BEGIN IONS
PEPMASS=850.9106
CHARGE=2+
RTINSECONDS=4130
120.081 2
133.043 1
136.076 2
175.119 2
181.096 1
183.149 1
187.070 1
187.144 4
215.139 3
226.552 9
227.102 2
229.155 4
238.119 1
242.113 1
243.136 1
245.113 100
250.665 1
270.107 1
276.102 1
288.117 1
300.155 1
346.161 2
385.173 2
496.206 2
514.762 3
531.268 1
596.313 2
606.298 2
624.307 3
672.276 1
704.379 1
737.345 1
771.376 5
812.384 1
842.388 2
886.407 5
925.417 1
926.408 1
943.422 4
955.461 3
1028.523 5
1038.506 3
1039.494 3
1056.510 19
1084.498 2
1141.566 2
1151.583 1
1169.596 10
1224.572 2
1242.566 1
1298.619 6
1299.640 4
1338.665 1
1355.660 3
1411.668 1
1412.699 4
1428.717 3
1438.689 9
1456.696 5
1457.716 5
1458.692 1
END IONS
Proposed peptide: TLGQSHFDGLIEGTPE
Chance of being right: 0.99
Other possibilities: nothing close
PTMs: none | Elemental formula: C74H113N19O27 | Precursor mass error: +0.8 ppm | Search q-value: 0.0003 | Protein match: LuxR family transcriptional regulator (CBS1_07530, A0ABX5QSV3) | Residues: 108-123 | Measured neutral mass: 1699.807 Da | Termini: one end was not made by the enzyme | Order not shown by the fragments: T1-L2, G3-H6, P15-E16
Labelled peaks: {"245.113": "y2+", "346.161": "y3+", "215.139": "b2+", "624.307": "b6+", "771.376": "b7+", "886.407": "b8+", "943.422": "b9+", "1056.510": "b10+", "1169.596": "b11+", "1298.619": "b12+", "1355.660": "b13+", "1456.696": "b14+", "227.102": "y2-H2O+", "385.173": "y4-H2O+", "606.298": "b6-H2O+", "925.417": "b9-H2O+", "926.408": "b9-NH3+", "1038.506": "b10-H2O+", "1039.494": "b10-NH3+", "1151.583": "b11-H2O+", "1438.689": "b14-H2O+", "187.144": "a2+", "596.313": "a6+", "1428.717": "a14+", "842.388": "precursor-NH3++", "187.070": "int(EG)", "243.136": "int(IE)", "270.107": "int(EGT-H2O)", "288.117": "int(EGT)", "300.155": "int(IEG)", "120.081": "immonium F"}

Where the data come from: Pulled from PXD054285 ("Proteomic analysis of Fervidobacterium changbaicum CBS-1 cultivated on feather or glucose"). Sample species: Fervidobacterium changbaicum. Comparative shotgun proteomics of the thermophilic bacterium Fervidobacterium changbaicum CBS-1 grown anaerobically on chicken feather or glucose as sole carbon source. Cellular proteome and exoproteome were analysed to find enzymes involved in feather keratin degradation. Experimental condition: strain: CBS-1; genome: CP026721. Protease used: trypsin. MS/MS acquired on Orbitrap Exploris 480.